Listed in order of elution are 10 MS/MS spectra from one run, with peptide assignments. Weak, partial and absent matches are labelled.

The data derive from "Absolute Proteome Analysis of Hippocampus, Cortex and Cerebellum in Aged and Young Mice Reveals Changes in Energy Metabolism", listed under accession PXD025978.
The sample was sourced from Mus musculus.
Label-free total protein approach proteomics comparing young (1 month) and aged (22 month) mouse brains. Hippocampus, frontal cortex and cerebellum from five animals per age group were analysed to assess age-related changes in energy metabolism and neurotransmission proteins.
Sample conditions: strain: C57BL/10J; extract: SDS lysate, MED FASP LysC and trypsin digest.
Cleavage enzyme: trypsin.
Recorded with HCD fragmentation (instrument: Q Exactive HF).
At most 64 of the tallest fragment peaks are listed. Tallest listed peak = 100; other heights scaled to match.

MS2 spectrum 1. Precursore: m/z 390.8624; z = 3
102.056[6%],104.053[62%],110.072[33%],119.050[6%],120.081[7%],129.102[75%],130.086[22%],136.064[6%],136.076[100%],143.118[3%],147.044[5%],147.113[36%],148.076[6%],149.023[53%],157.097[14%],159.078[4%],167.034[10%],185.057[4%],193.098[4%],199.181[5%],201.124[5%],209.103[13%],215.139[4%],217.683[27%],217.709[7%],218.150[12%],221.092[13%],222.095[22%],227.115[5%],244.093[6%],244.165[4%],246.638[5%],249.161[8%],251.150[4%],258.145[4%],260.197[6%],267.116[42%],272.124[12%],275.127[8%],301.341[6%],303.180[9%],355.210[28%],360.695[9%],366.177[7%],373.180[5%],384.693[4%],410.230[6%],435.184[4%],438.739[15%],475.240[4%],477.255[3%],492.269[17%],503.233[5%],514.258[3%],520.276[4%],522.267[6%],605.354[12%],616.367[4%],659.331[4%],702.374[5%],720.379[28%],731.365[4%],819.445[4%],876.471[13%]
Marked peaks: 147.113 [y1+ +K]; 218.150 [y2+ +A]; 355.210 [y3+ +H]; 492.269 [y4+ +H]; 246.638 [y4++]; 605.354 [y5+ +L]; 303.180 [y5++]; 720.379 [y6+ +D]; 360.695 [y6++]; 819.445 [y7+ +V]; 410.230 [y7++]; 876.471 [y8+ +G]; 438.739 [y8++]; 520.276 [y9++ +Y]; 129.102 [y1-H2O+]; 130.086 [y1-NH3+]; 201.124 [y2-NH3+]; 475.240 [y4-NH3+]; 702.374 [y6-H2O+]; 267.116 [a2+]; 157.097 [int GV]; 193.098 [int YG-CO]; 209.103 [int HA]; 221.092 [int YG]; 251.150 [int LH]; 272.124 [int GVD]; 275.127 [int HH]; 366.177 [int DLH]; 503.233 [int DLHH]; 104.053 [imm M]; 110.072 [imm H]; 136.076 [imm Y]
Top candidate: MYGVDLHHAK (high)
Modifications: none; Error: +0.2 ppm; Measured neutral mass: 1169.565 Da; Cleavage: one end was not made by the enzyme

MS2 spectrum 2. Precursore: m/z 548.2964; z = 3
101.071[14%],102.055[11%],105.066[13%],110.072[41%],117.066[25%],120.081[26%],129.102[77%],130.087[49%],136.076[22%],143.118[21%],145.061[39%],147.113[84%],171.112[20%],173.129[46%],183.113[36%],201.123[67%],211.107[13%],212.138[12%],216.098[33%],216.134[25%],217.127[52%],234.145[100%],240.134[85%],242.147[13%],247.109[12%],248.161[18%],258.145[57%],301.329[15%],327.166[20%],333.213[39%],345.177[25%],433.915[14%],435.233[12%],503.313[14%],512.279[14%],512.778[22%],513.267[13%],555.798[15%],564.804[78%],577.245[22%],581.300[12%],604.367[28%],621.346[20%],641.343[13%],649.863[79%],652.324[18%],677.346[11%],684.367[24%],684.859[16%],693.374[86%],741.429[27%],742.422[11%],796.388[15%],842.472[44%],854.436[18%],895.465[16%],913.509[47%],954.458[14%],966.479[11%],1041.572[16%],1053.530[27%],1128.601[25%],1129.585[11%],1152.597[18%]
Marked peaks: 147.113 [y1+ +K]; 234.145 [y2+ +S]; 333.213 [y3+ +V]; 604.367 [y6+ +TAV]; 741.429 [y7+ +H]; 842.472 [y8+ +T]; 913.509 [y9+ +A]; 1041.572 [y10+ +Q]; 1128.601 [y11+ +S]; 564.804 [y11++]; 621.346 [y12++ +L]; 649.863 [y13++ +G]; 693.374 [y14++ +S]; 145.061 [b2+ +GS]; 258.145 [b3+ +L]; 345.177 [b4+ +S]; 129.102 [y1-H2O+]; 130.087 [y1-NH3+]; 216.134 [y2-H2O+]; 512.279 [y10-H2O++]; 512.778 [y10-NH3++]; 555.798 [y11-H2O++]; 641.343 [y13-NH3++]; 684.367 [y14-H2O++]; 684.859 [y14-NH3++]; 240.134 [b3-H2O+]; 327.166 [b4-H2O+]; 117.066 [a2+]; 143.118 [int GL-CO]; 171.112 [int GL]; 173.129 [int SL-CO]; 183.113 [int SL-H2O]; 201.123 [int SL]; 216.098 [int SQ]; 101.071 [imm Q]; 110.072 [imm H]
Top candidate: GSLSGLSQATHTAVVSK (high)
Modifications: none; Error: -0.7 ppm; Measured neutral mass: 1641.867 Da

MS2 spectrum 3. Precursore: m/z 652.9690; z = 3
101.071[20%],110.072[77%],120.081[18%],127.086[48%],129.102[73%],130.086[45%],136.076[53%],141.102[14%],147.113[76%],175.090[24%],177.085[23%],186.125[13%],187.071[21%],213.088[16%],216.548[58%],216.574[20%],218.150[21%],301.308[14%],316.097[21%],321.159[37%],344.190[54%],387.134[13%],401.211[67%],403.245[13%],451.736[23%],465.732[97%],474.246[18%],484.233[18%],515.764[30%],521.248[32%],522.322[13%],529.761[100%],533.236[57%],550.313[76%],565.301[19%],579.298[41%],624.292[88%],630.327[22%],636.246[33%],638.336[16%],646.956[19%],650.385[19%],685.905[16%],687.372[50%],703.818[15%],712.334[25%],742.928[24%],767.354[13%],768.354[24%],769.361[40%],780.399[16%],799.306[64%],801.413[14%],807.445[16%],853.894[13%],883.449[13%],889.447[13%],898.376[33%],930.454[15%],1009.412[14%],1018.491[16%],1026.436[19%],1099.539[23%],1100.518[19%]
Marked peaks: 147.113 [y1+ +K]; 218.150 [y2+ +A]; 321.159 [y3+ +C]; 533.236 [y5+ +PD]; 636.246 [y6+ +C]; 799.306 [y7+ +Y]; 898.376 [y8+ +V]; 1026.436 [y9+ +Q]; 403.245 [b3+ +RFV]; 550.313 [b4+ +F]; 687.372 [b5+ +H]; 344.190 [b5++]; 801.413 [b6+ +N]; 401.211 [b6++]; 930.454 [b7+ +E]; 465.732 [b7++]; 529.761 [b8++ +Q]; 579.298 [b9++ +V]; 712.334 [b11++ +YC]; 129.102 [y1-H2O+]; 130.086 [y1-NH3+]; 1009.412 [y9-NH3+]; 521.248 [b8-NH3++]; 703.818 [b11-NH3++]; 646.956 [parent-NH3+++]; 213.088 [int PD]; 316.097 [int CPD]; 387.134 [int PDCA]; 101.071 [imm Q]; 110.072 [imm H]; 120.081 [imm F]; 136.076 [imm Y]
Top candidate: RFVFHNEQVYCPDCAK picked at isotope +1 (high)
Modifications: none; Measured neutral mass: 1955.885 Da (M+1 peak)

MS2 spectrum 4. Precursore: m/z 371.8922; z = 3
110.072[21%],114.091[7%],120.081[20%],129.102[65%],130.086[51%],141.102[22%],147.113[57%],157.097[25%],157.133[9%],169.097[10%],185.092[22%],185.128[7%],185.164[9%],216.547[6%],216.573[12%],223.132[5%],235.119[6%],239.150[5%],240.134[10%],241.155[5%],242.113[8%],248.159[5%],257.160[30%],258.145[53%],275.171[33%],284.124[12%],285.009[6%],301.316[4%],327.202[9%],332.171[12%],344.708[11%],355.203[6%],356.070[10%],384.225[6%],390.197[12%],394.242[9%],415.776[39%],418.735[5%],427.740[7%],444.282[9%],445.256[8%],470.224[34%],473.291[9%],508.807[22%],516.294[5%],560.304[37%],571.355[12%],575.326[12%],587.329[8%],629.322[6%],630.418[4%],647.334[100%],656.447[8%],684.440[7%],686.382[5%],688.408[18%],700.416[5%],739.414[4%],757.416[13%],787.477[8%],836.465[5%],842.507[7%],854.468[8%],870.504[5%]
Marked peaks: 147.113 [y1+ +K]; 415.776 [y7++]; 473.291 [y8++ +D]; 508.807 [y9++ +A]; 169.097 [b2+ +PA]; 284.124 [b3+ +D]; 384.225 [b7++]; 854.468 [b8+ +S]; 427.740 [b8++]; 129.102 [y1-H2O+]; 130.086 [y1-NH3+]; 836.465 [b8-H2O+]; 418.735 [b8-H2O++]; 141.102 [a2+]
Top candidate: PADIRLTSIK (high)
Modifications: none; Error: -0.5 ppm; Measured neutral mass: 1112.655 Da; Cleavage: one end was not made by the enzyme

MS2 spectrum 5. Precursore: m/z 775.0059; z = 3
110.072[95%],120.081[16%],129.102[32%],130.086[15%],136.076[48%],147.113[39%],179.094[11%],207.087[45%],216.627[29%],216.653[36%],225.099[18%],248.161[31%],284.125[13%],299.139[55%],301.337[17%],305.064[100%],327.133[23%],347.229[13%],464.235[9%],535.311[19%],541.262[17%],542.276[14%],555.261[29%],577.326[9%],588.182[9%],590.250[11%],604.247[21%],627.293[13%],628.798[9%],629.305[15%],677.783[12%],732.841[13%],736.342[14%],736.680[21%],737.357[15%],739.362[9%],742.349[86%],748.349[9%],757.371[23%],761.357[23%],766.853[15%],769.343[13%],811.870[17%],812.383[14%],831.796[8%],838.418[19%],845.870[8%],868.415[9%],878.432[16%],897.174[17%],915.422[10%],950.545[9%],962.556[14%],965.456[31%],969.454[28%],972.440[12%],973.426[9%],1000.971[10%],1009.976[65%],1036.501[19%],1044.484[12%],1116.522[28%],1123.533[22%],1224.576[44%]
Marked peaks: 147.113 [y1+ +K]; 248.161 [y2+ +T]; 535.311 [y5+ +SSL]; 737.357 [y7+ +SD]; 838.418 [y8+ +T]; 969.454 [y9+ +M]; 1116.522 [y10+ +F]; 627.293 [y11++ +H]; 732.841 [y14++ +PGG]; 761.357 [y15++ +G]; 811.870 [y16++ +T]; 868.415 [y17++ +I]; 1009.976 [y20++ +PGE]; 305.064 [b2+ +HS[+79.9663]]; 588.182 [b5+ +PGE]; 604.247 [b12++]; 677.783 [b13++ +F]; 129.102 [y1-H2O+]; 130.086 [y1-NH3+]; 1000.971 [y20-H2O++]; 1044.484 [y21-H3PO4++]; 207.087 [b2-H3PO4+]; 915.422 [b10-H3PO4+]; 972.440 [b11-H3PO4+]; 555.261 [b12-H3PO4++]; 628.798 [b13-H3PO4++]; 845.870 [b17-H3PO4++]; 742.349 [parent-H3PO4+++]; 284.125 [int PGE]; 110.072 [imm H]; 120.081 [imm F]
Top candidate: HS[+79.9663]PGEITGPGGHFMTSDSSLTK (high)
Modifications: phosphorylation on S2; Error: -1.3 ppm; Measured neutral mass: 2321.996 Da

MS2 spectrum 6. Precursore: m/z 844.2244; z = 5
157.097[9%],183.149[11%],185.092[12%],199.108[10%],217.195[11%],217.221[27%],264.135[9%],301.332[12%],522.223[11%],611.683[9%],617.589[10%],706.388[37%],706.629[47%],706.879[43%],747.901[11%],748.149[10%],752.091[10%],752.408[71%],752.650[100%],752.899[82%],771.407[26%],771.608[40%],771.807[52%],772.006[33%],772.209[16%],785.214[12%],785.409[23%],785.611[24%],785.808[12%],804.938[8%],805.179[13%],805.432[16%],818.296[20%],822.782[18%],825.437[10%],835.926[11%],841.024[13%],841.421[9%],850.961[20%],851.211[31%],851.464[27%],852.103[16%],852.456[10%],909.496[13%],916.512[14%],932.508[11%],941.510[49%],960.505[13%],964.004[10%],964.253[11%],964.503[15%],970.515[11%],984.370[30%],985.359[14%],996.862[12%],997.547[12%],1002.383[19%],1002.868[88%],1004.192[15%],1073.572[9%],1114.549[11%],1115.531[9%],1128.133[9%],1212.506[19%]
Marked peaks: 916.512 [y17++]; 752.091 [y21+++]; 851.464 [y24+++ +SPN]; 199.108 [b2+ +TP]; 818.296 [b7+]; 1002.383 [b9+ +PS]; 1212.506 [b11+ +PL]; 984.370 [b9-H2O+]; 1114.549 [b11-H3PO4+]
Top candidate: TPS[+79.9663]PPEEPSPLPSPTASPNHTLAPASPAPVRPRSPSQTRK (low)
Measured neutral mass: 4216.086 Da

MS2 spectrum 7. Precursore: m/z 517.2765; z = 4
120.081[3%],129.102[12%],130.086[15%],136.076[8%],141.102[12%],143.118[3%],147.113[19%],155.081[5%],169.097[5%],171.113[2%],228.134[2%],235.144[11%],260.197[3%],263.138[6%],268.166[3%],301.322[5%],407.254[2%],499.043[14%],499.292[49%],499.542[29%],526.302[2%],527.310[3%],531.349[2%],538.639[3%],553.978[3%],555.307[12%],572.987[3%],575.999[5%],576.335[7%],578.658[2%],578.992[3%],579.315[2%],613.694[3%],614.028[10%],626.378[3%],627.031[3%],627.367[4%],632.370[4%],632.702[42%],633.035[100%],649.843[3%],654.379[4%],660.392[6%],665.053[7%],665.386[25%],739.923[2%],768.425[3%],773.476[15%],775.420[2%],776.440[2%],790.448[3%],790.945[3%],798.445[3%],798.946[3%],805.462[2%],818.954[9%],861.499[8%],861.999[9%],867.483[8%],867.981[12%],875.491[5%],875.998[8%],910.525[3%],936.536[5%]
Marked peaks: 147.113 [y1+ +K]; 260.197 [y2+ +L]; 649.843 [y12++]; 555.307 [b5+]; 654.379 [b6+ +V]; 768.425 [b7+ +N]; 129.102 [y1-H2O+]; 130.086 [y1-NH3+]; 120.081 [b2-NH3++]; 527.310 [a5+]; 626.378 [a6+]
Top candidate: VRAPMVNPTLGAHEADFLK (fairly high)
Modifications: none; Error: -0.5 ppm; Measured neutral mass: 2065.077 Da

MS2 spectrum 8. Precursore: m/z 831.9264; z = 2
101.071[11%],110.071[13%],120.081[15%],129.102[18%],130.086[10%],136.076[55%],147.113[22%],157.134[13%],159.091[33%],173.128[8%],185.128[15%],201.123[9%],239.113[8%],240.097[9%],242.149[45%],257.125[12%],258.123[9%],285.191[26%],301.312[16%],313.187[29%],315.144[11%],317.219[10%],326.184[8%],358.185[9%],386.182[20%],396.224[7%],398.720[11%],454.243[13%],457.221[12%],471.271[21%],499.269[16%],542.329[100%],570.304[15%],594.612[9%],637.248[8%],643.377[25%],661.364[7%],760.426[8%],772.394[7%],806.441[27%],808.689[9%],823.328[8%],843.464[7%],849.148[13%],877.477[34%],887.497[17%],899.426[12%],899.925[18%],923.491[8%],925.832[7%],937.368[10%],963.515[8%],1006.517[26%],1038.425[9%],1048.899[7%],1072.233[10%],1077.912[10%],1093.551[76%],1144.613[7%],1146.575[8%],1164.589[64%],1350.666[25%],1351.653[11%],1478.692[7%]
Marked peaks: 147.113 [y1+ +K]; 317.219 [y3+ +GL]; 542.329 [y5+ +PQ]; 643.377 [y6+ +T]; 806.441 [y7+ +Y]; 877.477 [y8+ +A]; 1006.517 [y9+ +E]; 1093.551 [y10+ +S]; 1164.589 [y11+ +A]; 1350.666 [y12+ +W]; 185.128 [b2+ +LA]; 242.149 [b3+ +G]; 313.187 [b4+ +A]; 499.269 [b5+ +W]; 570.304 [b6+ +A]; 129.102 [y1-H2O+]; 130.086 [y1-NH3+]; 1146.575 [y11-H2O+]; 157.134 [a2+]; 285.191 [a4+]; 471.271 [a5+]; 258.123 [int AW]; 315.144 [int GAW]; 386.182 [int AGAW]; 396.224 [int PQGL]; 101.071 [imm Q]; 136.076 [imm Y]; 159.091 [imm W]
Top candidate: LAGAWASEAYTPQGLK (high)
Modifications: none; Error: -1.8 ppm; Measured neutral mass: 1661.838 Da

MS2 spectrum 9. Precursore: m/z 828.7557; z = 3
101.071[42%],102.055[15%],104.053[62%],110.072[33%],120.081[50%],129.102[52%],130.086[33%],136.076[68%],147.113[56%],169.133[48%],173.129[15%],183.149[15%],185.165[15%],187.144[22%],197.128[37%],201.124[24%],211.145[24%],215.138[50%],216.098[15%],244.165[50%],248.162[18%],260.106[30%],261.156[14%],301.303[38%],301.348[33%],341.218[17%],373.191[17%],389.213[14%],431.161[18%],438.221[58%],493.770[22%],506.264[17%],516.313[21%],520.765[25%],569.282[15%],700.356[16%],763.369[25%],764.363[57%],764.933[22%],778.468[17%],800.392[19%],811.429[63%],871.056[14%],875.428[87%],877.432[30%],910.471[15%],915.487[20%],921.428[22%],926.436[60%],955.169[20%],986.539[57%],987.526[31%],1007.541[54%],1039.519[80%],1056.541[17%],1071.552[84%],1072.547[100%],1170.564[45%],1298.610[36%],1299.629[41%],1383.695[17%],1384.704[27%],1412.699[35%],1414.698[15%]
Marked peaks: 147.113 [y1+ +K]; 261.156 [y2+ +N]; 516.313 [y5+ +AAL]; 875.428 [y8+ +PM[+15.9949]D]; 438.221 [y8++]; 1071.552 [y10+ +PV]; 763.369 [b6+]; 926.436 [b7+ +Y]; 1039.519 [b8+ +I]; 1170.564 [b9+ +M]; 1298.610 [b10+ +Q]; 129.102 [y1-H2O+]; 130.086 [y1-NH3+]; 811.429 [y8-CH4SO+]; 373.191 [b6-H2O++]; 431.161 [int PM[+15.9949]DA]; 101.071 [imm Q]; 104.053 [imm M]; 136.076 [imm Y]; 1072.547 [y10+ isotope]
Top candidate: YTQRVDYIMQLPVPM[+15.9949]DAALNK picked at isotope +2 (fairly high); alternatively YTQRVDYIMQLPVP[+15.9949]MDAALNK picked at isotope +2 (very low)
Positional isomers that this scan does not fully resolve.
Modifications: oxidation on M15; Measured neutral mass: 2483.245 Da (M+2 peak)

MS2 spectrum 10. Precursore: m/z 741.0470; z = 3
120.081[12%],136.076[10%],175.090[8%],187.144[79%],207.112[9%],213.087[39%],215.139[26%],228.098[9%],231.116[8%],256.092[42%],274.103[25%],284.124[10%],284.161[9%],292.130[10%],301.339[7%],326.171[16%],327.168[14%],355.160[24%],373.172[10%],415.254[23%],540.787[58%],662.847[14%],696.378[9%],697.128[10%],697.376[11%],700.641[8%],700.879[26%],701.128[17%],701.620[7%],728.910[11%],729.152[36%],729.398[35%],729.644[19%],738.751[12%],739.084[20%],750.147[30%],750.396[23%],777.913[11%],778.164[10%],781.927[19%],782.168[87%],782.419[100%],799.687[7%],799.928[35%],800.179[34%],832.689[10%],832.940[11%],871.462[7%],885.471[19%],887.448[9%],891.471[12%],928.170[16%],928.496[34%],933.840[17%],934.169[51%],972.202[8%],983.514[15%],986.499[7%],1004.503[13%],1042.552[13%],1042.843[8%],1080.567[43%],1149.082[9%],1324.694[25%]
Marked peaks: 983.514 [y8+]; 1080.567 [y9+ +P]; 540.787 [y9++]; 1324.694 [y11+ +PF]; 662.847 [y11++]; 215.139 [b2+ +TL]; 284.161 [b3-H2O+]; 187.144 [a2+]; 292.130 [int SFG]; 326.171 [int LDP]; 120.081 [imm F]; 136.076 [imm Y]
Top candidate: TLSFGYLDPFPPEERPEVK (medium)
Measured neutral mass: 2220.119 Da